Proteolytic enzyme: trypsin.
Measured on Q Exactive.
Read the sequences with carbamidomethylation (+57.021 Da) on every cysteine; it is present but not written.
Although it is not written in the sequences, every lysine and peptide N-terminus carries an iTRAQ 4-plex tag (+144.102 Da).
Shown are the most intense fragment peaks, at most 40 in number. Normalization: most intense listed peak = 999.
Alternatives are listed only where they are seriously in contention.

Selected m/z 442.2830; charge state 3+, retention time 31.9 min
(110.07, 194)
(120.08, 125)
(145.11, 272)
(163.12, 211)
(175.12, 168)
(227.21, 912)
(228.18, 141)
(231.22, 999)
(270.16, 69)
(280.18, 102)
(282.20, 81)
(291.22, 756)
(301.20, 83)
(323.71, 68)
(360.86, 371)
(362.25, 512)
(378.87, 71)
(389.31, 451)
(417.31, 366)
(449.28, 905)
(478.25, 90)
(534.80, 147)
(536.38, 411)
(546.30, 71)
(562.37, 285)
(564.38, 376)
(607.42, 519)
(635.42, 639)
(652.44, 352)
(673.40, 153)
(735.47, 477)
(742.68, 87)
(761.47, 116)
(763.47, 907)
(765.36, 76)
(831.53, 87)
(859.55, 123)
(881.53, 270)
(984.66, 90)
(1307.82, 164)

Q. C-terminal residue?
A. Lysine, written K.

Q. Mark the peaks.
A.
imm. F 120.08
cleaved tag 145.11
y1 291.22
y2 362.25
a1 389.31
b1 417.31
y3 449.28
a2 536.38
y4 562.37
b2 564.38
a3 607.42
b3 635.42
y5-NH3 673.40
a4 735.47
y6 761.47
b4 763.47

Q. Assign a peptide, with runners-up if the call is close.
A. KFAQISAK, secure, 99%

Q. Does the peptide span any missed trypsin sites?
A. 1 skipped, after K1.

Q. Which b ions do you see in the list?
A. b1, b2, b3 and b4.